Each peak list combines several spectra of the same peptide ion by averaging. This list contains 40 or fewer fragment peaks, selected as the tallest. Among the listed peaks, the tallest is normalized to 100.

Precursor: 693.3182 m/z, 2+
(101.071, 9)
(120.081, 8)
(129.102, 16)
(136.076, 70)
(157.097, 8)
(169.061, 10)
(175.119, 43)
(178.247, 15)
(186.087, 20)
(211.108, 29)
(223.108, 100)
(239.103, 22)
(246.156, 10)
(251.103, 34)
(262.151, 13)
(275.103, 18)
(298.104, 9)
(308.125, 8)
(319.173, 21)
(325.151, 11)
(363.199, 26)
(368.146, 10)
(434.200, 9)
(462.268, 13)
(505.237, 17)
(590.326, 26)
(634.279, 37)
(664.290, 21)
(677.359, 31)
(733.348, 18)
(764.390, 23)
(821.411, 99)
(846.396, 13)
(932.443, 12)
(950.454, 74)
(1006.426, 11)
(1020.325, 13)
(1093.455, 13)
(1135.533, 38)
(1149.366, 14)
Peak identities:
175.119	y1 +R
363.199	y3 +ST
462.268	y4 +V
590.326	y6 +GA
677.359	y7 +S
764.390	y8 +S
821.411	y9 +G
950.454	y10 +E
1135.533	y12 +GQ
251.103	b2 +SY
308.125	b3 +G
932.443	y10-H2O
223.108	a2
186.087	int. GQ
101.071	immonium Q
136.076	immonium Y
Proposed sequence: SYGQEGSSGAVSTR (0.99)
Molecular formula: C55H88N18O24
Calculated monoisotopic mass: 1384.6219 Da
Explained intensity: 63%
Protein: Keratin-associated protein 1-5 (KRTAP1-5, Q9BYS1)
Residues: 102-115
Protein's organism: Homo sapiens

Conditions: Material from Homo sapiens was analysed. MS/MS fragmentation: HCD.